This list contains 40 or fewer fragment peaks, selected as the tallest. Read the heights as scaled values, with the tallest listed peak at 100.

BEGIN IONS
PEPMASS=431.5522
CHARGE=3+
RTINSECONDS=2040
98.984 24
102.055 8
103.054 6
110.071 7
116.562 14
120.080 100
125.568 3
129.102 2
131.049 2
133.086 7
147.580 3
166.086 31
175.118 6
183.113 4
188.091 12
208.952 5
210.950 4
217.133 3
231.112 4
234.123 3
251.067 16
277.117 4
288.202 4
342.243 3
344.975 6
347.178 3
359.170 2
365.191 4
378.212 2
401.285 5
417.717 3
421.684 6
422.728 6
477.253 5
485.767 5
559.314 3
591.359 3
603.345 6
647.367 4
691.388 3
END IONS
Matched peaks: 102.06: immonium E | 110.07: immonium H | 120.08: immonium F | 166.09: y1 | 277.12: y2-H2O | 347.18: b3-H2O | 359.17: internal PFN | 365.19: b3 | 417.72: b7-NH3++
Top hit: LNHKPFNFEF
Probability: 30%

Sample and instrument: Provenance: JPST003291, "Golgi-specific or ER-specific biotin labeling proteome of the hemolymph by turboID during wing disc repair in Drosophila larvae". The sample analysed here came from Drosophila melanogaster. Sample conditions: material: larval hemolymph; genotype: fat body Mgat2-V5-TurboID (Golgi-targeted); treatment: wing disc ablation. The sample was digested using trypsin. Tandem mass spectra were obtained on Q Exactive by means of HCD fragmentation.